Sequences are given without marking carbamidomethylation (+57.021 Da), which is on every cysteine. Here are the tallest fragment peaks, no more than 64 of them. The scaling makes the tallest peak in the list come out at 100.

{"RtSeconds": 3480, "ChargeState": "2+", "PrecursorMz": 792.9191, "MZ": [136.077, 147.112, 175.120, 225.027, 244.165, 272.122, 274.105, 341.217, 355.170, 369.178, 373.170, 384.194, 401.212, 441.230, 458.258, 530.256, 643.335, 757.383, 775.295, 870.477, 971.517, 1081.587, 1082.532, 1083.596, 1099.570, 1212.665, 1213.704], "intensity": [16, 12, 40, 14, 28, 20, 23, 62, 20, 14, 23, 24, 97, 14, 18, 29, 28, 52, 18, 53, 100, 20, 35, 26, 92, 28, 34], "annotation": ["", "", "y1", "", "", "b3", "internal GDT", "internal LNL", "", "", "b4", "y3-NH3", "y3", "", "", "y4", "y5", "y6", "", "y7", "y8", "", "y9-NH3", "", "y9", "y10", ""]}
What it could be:
1. VGDTLQTLNLEPER: 0.99
Modified residues: none
Elemental formula: C67H113N19O25
Explained intensity: 75%
Cleavages seen: 10 of 13
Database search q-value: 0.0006
Neutral mass: 1583.824 Da

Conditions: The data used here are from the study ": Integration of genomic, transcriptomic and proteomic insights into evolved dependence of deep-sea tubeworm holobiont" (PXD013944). Conditions of this sample: organism: Paraescarpia echinospica with endosymbiont; material: trophosome; setting: deep-sea cold seep. The proteins had been digested by trypsin. These spectra were measured on LTQ Orbitrap.